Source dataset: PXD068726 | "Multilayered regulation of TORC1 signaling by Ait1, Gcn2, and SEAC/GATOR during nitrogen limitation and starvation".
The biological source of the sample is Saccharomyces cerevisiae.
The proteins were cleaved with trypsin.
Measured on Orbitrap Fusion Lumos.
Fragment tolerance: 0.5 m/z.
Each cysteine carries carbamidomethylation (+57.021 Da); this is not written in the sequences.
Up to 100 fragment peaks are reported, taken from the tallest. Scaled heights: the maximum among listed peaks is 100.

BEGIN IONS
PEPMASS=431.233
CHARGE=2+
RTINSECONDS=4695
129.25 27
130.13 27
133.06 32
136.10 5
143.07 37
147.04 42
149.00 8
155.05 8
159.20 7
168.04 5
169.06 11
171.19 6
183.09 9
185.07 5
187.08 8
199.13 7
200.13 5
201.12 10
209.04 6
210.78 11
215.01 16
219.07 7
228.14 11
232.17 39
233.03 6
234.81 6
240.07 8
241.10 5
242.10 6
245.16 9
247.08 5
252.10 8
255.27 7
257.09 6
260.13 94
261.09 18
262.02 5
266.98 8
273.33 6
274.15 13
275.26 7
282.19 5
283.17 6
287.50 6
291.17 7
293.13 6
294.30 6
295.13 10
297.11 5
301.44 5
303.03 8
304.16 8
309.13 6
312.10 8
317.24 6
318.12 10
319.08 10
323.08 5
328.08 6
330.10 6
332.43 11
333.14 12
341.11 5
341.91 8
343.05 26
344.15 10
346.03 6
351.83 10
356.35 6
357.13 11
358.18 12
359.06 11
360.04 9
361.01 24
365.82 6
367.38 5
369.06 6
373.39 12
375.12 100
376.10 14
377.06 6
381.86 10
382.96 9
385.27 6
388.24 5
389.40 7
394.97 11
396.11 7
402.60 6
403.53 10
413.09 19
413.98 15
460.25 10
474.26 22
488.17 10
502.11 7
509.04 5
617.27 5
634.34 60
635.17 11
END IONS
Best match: KMVENLQ [tentative, 55%]
Observed mass: 860.451 Da
What each peak is: y1 at 147.04 | b4 at 488.17 | y3-17 at 357.13 | b3-18 at 341.11 | a2 at 232.17 | y2 or b2 at 260.13